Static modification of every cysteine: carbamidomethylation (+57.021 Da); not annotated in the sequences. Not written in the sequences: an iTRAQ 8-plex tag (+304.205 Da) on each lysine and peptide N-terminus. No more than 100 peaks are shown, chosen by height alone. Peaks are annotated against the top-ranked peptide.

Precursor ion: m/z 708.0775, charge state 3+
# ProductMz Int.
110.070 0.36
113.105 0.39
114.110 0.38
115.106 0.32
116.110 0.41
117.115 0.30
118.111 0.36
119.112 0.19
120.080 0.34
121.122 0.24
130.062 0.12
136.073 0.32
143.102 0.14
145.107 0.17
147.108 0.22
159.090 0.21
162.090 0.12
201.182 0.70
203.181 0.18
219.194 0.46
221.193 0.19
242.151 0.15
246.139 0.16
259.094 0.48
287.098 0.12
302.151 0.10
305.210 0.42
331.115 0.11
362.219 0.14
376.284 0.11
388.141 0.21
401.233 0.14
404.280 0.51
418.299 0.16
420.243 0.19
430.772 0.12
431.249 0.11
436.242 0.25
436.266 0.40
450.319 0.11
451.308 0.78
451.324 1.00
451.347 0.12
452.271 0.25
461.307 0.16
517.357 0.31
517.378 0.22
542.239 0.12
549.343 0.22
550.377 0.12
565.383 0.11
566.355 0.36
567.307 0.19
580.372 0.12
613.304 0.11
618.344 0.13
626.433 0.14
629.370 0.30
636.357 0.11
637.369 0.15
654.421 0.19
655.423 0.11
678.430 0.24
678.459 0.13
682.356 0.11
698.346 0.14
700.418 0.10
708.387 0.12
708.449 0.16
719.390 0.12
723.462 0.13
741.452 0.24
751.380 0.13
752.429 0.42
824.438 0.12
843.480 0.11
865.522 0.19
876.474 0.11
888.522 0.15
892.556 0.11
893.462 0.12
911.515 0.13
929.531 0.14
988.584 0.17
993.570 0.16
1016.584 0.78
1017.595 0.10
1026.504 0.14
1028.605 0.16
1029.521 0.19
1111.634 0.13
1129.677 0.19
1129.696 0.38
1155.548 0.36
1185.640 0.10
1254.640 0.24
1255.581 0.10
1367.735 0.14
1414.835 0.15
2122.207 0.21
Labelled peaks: 451.324 [y1] | 566.355 [y2] | 752.429 [y3] | 865.522 [y4] | 993.570 [y5] | 404.280 [b1] | 517.357 [b2] | 654.421 [b3] | 741.452 [b4] | 888.522 [b5] | 1016.584 [b6] | 1129.677 [b7] | 629.370 [b8 2+] | 723.462 [b4-H2O] | 376.284 [a1] | 626.433 [a3] | 988.584 [a6] | 110.070 [imm H] | 159.090 [imm W] | 113.105 [reporter ion] | 114.110 [reporter ion] | 115.106 [reporter ion] | 116.110 [reporter ion] | 117.115 [reporter ion] | 118.111 [reporter ion] | 119.112 [reporter ion] | 121.122 [reporter ion] | 655.423 [b3 13C] | 1017.595 [b6 13C]
Possible peptides:
1. VLHSFQLQLWDK [0.99]
Modified residues: only the fixed ones | Monoisotopic mass: 2121.2196 Da | Error: -4.2 ppm | Share of listed intensity explained: 39% | Measured neutral mass: 2121.211 Da | Stretches of unproven order: none

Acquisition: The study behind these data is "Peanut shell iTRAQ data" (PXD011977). Organism(s): Arachis hypogaea. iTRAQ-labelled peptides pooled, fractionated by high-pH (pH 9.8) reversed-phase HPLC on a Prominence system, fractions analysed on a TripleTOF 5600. The sample: run type: fraction series; material: shell; extract: high-pH reversed-phase peptide fraction; itraq channels: mixed treatment conditions. The proteins had been digested by trypsin. The experiment used TripleTOF 5600 as its mass spectrometer.